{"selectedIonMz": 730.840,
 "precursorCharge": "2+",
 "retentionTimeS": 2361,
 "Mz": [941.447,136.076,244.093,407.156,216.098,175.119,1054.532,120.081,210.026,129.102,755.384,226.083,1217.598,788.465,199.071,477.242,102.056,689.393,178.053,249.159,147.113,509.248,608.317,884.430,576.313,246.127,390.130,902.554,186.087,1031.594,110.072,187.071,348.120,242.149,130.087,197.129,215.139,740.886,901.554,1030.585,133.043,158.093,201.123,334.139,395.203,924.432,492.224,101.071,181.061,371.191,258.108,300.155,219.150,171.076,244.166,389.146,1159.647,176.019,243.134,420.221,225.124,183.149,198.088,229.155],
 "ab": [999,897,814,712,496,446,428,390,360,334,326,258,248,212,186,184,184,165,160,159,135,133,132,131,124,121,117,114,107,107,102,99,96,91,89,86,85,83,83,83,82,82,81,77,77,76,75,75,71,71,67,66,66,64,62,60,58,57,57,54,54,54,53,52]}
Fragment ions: 175.119 is y1, 395.203 is y3, 509.248 is y4, 608.317 is y5, 755.384 is y6, 884.430 is y7, 941.447 is y8, 1054.532 is y9, 1217.598 is y10, 244.093 is b2, 407.156 is b3, 158.093 is y1-17, 492.224 is y4-17, 226.083 is b2-18, 389.146 is b3-18, 390.130 is b3-17, 216.098 is a2, 187.071 is int GE, 300.155 is int IGE, 334.139 is int GEF, 102.056 is immonium E, 120.081 is immonium F, 136.076 is immonium Y
First choice: NEYIGEFVNGYR - fairly high
Mods: none | Molecular formula: C66H93N17O21 | Monoisotopic mass: 1459.6732 Da | Explained intensity: 62%

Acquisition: The sample was prepared from Homo sapiens. Sample details: material: ejaculated spermatozoa. enzyme=trypsin. The data were collected using HCD fragmentation.